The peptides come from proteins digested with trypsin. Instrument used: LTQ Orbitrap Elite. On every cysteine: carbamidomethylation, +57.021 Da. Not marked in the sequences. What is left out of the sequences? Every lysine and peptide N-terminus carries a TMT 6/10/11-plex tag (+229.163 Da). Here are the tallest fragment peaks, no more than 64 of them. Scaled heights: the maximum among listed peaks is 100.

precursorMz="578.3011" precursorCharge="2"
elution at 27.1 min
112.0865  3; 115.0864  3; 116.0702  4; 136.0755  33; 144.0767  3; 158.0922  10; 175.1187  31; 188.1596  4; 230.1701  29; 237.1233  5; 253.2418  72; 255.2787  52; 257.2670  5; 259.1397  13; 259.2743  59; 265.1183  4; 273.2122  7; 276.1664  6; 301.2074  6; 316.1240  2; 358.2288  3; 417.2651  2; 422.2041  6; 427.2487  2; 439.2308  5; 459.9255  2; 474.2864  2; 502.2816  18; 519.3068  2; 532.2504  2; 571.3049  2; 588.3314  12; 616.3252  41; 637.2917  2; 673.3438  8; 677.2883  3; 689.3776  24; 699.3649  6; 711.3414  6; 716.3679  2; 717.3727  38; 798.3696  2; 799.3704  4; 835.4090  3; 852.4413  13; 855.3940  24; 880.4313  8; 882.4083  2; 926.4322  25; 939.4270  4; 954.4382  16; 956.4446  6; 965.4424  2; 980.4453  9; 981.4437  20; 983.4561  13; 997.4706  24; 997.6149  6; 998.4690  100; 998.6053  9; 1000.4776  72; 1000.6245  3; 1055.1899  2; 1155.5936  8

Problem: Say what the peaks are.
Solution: 175.1187 -> y1 | 276.1664 -> y2 | 439.2308 -> y3 | 711.3414 -> y6 | 798.3696 -> y7 | 855.3940 -> y8 | 301.2074 -> b1 | 358.2288 -> b2 | 502.2816 -> b4 | 616.3252 -> b5 | 717.3727 -> b6 | 880.4313 -> b7 | 158.0922 -> y1-NH3 | 259.1397 -> y2-NH3 | 422.2041 -> y3-NH3 | 637.2917 -> y5-NH3 | 427.2487 -> b3-H2O | 699.3649 -> b6-H2O | 273.2122 -> a1 | 417.2651 -> a3 | 474.2864 -> a4 | 588.3314 -> a5 | 689.3776 -> a6 | 852.4413 -> a7 | 1155.5936 -> precursor | 316.1240 -> internal GSGN | 112.0865 -> imm R-NH3 | 136.0755 -> imm Y | 230.1701 -> whole tag

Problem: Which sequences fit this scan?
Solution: AGSGNTYTR
Est. probability: 99%

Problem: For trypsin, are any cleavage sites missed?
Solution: Zero.

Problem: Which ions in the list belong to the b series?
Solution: b1, b2, b4, b5, b6 and b7.

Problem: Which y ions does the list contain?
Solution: y1, y2, y3, y6, y7 and y8.

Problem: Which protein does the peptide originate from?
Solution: Short-chain collagen C4-like (MGAL_10B013661, A0A8B6FC70), residues 66 to 74.